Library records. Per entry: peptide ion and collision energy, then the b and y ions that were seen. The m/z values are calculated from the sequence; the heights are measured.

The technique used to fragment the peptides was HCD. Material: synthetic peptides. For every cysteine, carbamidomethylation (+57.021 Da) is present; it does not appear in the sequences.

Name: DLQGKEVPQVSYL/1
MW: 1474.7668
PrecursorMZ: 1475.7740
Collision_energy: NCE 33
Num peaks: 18
229.118 12 b2+
295.165 2 y2+
357.177 17 b3+
414.198 11 b4+
481.266 3 y4+
542.293 28 b5+
609.324 1 y5+
671.336 78 b6+
706.377 50 y6+
770.404 100 b7+
805.445 8 y7+
867.457 3 b8+
995.516 10 b9+
1062.583 3 y9+
1094.584 13 b10+
1119.604 3 y10+
1181.616 3 b11+
1344.679 2 b12+

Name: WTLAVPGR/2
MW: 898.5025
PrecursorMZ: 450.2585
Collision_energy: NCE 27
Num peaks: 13
175.119 4 y1+
214.634 1 y4++
232.140 1 y2+
288.134 22 b2+
306.695 1 y6++
329.193 55 y3+
401.218 2 b3+
428.262 24 y4+
472.255 3 b4+
499.299 60 y5+
571.324 1 b5+
612.383 100 y6+
713.430 38 y7+

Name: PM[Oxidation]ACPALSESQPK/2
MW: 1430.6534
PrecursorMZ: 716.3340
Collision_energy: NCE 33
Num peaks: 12
147.113 41 y1+
244.166 95 y2+
245.095 58 b2+
316.133 41 b3+
372.224 17 y3+
459.256 26 y4+
476.163 26 b4+
757.337 16 b7+
956.505 100 y9+
1116.535 28 y10+
1187.573 40 y11+
1188.502 16 b11+

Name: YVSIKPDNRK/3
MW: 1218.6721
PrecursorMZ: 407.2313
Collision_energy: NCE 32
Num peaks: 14
147.113 40 y1+
209.132 5 y3++
263.139 5 b2+
303.214 3 y2+
315.172 15 y5++
350.171 5 b3+
379.219 25 y6++
417.257 49 y3+
459.240 3 b8++
479.277 22 y8++
528.812 9 y9++
532.284 22 y4+
629.337 100 y5+
757.432 7 y6+

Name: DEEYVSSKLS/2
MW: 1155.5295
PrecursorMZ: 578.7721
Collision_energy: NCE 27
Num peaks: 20
106.050 13 y1+
219.134 14 y2+
245.077 99 b2+
310.684 3 y6++
347.229 12 y3+
374.119 100 b3+
434.261 17 y4+
456.737 2 y8++
469.709 6 b8++
521.293 85 y5+
526.251 3 b9++
537.183 43 b4+
620.361 59 y6+
636.251 24 b5+
723.283 5 b6+
783.425 43 y7+
810.315 3 b7+
912.467 25 y8+
938.410 7 b8+
1051.494 9 b9+

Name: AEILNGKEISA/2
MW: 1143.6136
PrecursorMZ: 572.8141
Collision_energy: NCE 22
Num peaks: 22
177.087 85 y2+
201.087 52 b2+
290.171 4 y3+
314.171 69 b3+
416.232 4 y8++
419.214 2 y4+
427.255 29 b4+
472.774 45 y9++
484.774 10 b9++
528.290 44 b10++
537.295 5 y10++
541.298 12 b5+
547.309 4 y5+
598.320 3 b6+
604.330 34 y6+
718.373 88 y7+
726.414 3 b7+
831.457 77 y8+
855.457 32 b8+
944.541 33 y9+
968.541 100 b9+
1055.573 7 b10+

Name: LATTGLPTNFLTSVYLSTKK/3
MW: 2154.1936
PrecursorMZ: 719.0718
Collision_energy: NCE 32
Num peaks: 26
147.113 6 y1+
185.128 37 b2+
275.208 5 y2+
286.176 10 b3+
376.255 5 y3+
444.245 7 b5+
463.287 15 y4+
513.795 3 y9++
557.329 2 b6+
576.372 10 y5+
700.893 7 y12++
739.435 26 y6+
751.417 7 y13++
799.943 100 y14++
838.503 11 y7+
856.485 9 y15++
884.996 12 y16++
925.535 24 y8+
935.520 6 y17++
986.044 4 y18++
1026.583 46 y9+
1139.667 19 y10+
1286.735 10 y11+
1400.778 6 y12+
1501.826 4 y13+
1598.879 13 y14+

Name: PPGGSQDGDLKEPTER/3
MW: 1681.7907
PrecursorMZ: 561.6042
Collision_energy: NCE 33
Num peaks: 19
175.119 21 y1+
195.113 6 b2+
251.635 6 y4++
380.203 13 y6++
436.745 24 y7++
502.262 100 y4+
522.770 17 y9++
524.246 8 b6+
591.275 14 b12++
631.305 59 y5+
639.273 19 b7+
716.339 13 y13++
744.850 31 y14++
759.400 19 y6+
793.376 58 y15++
811.322 52 b9+
872.484 7 y7+
924.406 12 b10+
1044.532 8 y9+

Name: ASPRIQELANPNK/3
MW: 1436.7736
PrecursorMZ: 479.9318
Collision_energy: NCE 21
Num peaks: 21
131.081 10 y2++
147.113 1 y1+
159.076 17 b2+
272.148 1 y5++
327.190 1 b6++
328.690 1 y6++
358.208 2 y3+
391.711 2 b7++
412.230 1 b4+
448.253 2 b8++
472.251 4 y4+
483.772 1 b9++
540.793 1 b10++
543.289 8 y5+
591.833 1 y10++
640.359 100 y11++
656.373 3 y6+
683.875 4 y12++
782.416 3 b7+
785.415 2 y7+
895.500 1 b8+

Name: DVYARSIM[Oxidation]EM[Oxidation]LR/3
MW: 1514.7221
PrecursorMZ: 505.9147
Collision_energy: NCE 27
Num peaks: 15
175.119 1 y1+
215.103 10 b2+
288.203 1 y2+
356.162 1 y5++
378.166 1 b3+
534.270 3 y8++
564.281 2 y4+
569.789 19 y9++
605.304 1 b5+
651.321 100 y10++
692.336 1 b6+
700.855 1 y11++
711.316 2 y5+
805.420 1 b7+
911.432 1 y7+